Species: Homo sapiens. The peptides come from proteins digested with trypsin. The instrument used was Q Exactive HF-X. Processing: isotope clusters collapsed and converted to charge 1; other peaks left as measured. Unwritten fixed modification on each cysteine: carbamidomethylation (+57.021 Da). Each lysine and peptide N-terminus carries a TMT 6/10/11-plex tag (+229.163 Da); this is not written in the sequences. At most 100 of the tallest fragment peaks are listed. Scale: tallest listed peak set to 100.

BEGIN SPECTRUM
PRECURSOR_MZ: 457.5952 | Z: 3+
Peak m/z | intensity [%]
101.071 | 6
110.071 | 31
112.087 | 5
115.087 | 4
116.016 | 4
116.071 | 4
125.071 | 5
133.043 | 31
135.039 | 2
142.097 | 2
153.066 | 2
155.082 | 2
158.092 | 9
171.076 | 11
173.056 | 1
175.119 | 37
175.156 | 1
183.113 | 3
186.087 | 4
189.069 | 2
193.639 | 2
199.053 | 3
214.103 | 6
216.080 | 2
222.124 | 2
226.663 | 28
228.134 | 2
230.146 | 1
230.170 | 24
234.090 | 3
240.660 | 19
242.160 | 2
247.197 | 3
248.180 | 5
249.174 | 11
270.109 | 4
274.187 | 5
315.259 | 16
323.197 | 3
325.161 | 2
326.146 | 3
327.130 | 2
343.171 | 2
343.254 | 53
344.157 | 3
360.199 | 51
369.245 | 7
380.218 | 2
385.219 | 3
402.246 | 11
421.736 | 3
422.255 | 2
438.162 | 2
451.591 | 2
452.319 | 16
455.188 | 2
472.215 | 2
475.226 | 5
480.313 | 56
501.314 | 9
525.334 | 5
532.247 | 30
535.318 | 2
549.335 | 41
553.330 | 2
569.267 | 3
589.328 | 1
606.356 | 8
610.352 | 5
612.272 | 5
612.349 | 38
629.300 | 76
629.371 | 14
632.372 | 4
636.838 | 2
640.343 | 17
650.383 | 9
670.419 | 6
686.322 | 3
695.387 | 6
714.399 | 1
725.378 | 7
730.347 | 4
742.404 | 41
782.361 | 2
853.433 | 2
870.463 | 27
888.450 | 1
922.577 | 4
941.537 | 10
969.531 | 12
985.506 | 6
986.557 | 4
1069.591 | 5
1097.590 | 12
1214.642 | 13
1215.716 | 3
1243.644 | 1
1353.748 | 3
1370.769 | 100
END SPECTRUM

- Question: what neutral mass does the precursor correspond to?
  First m/z − 1.00728, then × 3: 1369.764 Da.

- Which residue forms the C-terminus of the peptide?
  Arginine (R).

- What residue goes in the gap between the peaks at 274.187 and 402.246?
  It works out to 128.059, which fits glutamine (Q) (residue mass 128.059).

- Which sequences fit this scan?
  RPSGDQVQVR (very high)

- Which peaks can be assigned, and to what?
  immonium Q = 101.071, immonium R-NH3 = 112.087, y1-NH3 = 158.092, y1 = 175.119, b1^2 = 193.639, whole tag = 230.170, y2 = 274.187, y3-NH3 = 385.219, y3 = 402.246, precursor-H2O^3 = 451.591, y4 = 501.314, b3-NH3 = 553.330, b4-NH3 = 610.352, y5-NH3 = 612.349, y5 = 629.371, b5-NH3 = 725.378, b5 = 742.404, b6-NH3 = 853.433, b6 = 870.463, y8 = 888.450, a7 = 941.537, b7 = 969.531, y9 = 985.506, a8 = 1069.591, b8 = 1097.590, precursor = 1370.769